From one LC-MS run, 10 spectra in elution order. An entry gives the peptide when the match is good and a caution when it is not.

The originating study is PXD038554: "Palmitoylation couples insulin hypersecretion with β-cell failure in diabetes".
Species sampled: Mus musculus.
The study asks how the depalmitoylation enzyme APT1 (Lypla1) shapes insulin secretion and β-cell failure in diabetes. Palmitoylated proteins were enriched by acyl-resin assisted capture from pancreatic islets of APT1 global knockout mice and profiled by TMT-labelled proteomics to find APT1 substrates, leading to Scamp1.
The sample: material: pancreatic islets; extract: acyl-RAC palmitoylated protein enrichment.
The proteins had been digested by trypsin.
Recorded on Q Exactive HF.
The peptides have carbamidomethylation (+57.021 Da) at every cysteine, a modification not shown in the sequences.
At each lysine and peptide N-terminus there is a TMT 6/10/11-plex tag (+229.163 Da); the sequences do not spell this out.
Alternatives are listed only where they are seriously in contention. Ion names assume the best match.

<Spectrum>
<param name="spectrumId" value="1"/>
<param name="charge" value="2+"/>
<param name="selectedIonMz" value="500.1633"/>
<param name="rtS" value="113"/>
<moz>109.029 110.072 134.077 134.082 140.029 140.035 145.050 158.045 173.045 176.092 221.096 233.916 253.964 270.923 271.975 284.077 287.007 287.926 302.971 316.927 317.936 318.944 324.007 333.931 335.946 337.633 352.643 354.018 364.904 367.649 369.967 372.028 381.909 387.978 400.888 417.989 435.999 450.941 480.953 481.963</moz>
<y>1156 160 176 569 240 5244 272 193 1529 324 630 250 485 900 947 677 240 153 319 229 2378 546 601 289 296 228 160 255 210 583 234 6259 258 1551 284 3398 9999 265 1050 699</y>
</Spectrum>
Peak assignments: no assignments
ID: no confident match

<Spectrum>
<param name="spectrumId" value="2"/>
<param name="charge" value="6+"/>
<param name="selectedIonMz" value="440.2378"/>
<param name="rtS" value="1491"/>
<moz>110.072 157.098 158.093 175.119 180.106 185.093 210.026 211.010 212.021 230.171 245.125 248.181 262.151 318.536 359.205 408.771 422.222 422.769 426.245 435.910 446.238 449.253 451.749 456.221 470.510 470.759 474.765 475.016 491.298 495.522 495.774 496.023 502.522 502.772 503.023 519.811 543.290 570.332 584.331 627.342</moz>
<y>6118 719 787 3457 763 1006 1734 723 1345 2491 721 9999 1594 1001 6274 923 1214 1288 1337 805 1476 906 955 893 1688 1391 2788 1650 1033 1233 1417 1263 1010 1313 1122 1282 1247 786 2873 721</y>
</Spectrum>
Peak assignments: no assignments
ID: no reliable match

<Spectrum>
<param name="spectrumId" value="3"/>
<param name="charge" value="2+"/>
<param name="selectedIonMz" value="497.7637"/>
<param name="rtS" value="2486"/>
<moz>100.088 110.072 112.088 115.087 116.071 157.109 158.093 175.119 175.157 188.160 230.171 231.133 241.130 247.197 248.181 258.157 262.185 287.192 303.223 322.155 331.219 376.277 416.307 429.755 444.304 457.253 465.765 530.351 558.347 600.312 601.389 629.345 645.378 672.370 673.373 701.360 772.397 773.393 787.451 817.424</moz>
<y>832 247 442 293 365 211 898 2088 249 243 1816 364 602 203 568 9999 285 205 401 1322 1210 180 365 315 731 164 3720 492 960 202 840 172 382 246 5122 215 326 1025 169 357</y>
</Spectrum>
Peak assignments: no assignments
ID: no reliable match

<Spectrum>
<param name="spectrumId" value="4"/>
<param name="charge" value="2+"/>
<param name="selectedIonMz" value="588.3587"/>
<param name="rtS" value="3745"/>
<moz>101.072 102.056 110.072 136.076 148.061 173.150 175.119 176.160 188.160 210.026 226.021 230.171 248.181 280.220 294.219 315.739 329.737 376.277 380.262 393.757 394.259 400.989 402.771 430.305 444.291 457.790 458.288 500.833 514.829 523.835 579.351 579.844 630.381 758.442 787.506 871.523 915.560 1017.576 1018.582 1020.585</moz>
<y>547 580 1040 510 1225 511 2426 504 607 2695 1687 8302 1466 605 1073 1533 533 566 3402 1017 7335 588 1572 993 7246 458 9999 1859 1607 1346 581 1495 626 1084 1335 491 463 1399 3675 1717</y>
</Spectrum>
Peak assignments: no assignments
ID: unidentified

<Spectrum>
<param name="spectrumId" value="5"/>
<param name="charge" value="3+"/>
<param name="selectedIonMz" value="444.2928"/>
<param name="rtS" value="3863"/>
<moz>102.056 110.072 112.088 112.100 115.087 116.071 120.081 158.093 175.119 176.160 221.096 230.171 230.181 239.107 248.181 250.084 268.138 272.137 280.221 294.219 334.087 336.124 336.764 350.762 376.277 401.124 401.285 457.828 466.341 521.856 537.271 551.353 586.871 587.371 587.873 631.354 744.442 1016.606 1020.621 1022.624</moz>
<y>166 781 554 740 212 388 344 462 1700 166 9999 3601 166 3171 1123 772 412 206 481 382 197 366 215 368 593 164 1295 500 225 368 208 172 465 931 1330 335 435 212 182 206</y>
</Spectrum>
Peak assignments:
intact tag 230.171
y1 175.119
b3++ 401.285
R-NH3 immonium 112.088
b4++ 457.828
y1-NH3 158.093
y6 744.442
b1++ 294.219
b2++ 350.762
b5++ 521.856
y5 631.354
y2-NH3 272.137
ID: KLTIQNR
P(correct): 0.70
Other contenders: KITIQNR (confidence 0.20)

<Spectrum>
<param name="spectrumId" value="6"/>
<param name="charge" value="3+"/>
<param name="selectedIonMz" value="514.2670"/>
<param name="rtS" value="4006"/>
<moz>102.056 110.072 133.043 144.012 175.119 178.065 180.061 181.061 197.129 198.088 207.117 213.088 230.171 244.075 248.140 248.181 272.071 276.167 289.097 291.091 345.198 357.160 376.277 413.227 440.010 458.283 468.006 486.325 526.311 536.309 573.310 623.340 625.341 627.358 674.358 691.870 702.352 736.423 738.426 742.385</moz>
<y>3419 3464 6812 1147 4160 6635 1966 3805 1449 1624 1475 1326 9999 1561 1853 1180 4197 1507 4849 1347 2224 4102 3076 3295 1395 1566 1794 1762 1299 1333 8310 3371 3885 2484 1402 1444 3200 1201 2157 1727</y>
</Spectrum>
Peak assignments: no assignments
ID: unassigned

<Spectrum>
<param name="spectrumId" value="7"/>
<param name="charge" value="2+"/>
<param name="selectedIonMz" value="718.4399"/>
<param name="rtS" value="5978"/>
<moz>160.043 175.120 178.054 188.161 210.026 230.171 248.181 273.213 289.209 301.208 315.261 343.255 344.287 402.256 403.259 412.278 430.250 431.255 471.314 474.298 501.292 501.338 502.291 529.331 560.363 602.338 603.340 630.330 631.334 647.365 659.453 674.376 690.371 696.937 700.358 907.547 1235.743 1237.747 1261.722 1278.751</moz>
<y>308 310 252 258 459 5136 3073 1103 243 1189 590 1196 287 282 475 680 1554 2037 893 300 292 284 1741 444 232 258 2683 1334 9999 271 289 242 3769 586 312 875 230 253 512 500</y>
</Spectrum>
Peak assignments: no assignments
ID: unknown

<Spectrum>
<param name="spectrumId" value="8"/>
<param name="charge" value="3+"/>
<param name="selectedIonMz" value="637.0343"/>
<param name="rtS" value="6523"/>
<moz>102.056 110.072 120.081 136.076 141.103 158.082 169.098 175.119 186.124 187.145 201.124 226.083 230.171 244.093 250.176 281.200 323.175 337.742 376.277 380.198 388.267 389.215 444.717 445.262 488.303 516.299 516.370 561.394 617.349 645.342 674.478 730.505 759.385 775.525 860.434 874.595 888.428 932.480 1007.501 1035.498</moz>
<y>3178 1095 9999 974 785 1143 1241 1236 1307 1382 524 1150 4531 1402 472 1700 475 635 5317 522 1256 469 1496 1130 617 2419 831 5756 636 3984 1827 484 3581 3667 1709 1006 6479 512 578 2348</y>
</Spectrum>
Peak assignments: no assignments
ID: unknown

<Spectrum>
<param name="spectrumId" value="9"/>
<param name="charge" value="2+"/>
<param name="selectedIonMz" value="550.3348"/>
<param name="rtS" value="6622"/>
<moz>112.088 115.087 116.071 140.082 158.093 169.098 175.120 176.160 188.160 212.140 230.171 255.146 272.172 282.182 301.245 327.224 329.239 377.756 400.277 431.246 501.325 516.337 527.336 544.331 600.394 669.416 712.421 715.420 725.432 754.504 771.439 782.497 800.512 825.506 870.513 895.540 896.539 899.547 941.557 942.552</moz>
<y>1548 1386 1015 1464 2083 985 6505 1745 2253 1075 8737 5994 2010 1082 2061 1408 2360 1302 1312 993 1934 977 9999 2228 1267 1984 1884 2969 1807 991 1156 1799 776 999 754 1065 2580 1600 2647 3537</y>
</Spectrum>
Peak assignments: no assignments
ID: no peptide assigned

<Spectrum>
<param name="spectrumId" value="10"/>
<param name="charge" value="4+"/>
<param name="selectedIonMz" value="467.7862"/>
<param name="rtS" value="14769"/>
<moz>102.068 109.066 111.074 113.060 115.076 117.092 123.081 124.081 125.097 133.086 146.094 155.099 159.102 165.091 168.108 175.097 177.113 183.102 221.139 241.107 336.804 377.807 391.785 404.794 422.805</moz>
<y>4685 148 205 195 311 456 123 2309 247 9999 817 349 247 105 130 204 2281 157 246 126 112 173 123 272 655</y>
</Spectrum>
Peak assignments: no assignments
ID: unknown